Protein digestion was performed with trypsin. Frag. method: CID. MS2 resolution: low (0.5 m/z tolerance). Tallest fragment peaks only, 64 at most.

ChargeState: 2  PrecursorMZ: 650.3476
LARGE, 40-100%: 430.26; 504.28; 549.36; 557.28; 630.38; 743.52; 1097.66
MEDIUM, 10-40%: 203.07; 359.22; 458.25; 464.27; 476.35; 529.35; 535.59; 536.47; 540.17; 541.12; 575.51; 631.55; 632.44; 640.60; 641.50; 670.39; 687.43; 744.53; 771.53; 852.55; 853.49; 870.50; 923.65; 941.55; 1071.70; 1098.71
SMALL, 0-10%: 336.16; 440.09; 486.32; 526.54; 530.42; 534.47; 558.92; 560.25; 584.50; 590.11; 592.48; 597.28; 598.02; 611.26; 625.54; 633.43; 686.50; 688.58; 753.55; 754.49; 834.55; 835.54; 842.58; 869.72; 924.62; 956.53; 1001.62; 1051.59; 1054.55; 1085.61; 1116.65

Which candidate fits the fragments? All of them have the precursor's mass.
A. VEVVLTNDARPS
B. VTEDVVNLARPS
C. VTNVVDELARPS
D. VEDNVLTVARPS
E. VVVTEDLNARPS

VEDNVLTVARPS (D). Counting the matched b and y ions gives 13 for A, 8 for B, 8 for C, 19 for D and 8 for E.

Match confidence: 99%
What each peak is: 1097.66: b10 | 743.52: y7 | 549.36: b10^2+ | 430.26: y4 | 630.38: y6 | 557.28: b5 | 529.35: y5 | 359.22: y3 | 631.55: y6 13C | 870.50: b8 | 941.55: b9 | 1071.70: y10 | 1098.71: b10 13C | 203.07: y2 | 852.55: b8-H2O | 771.53: b7 | 744.53: y7 13C | 458.25: b4 | 670.39: b6 | 842.58: y8 | 598.02: b11^2+ | 754.49: b7-NH3 | 753.55: b7-H2O | 440.09: b4-H2O | 1054.55: y10-NH3 | 956.53: y9 | 530.42: y5 13C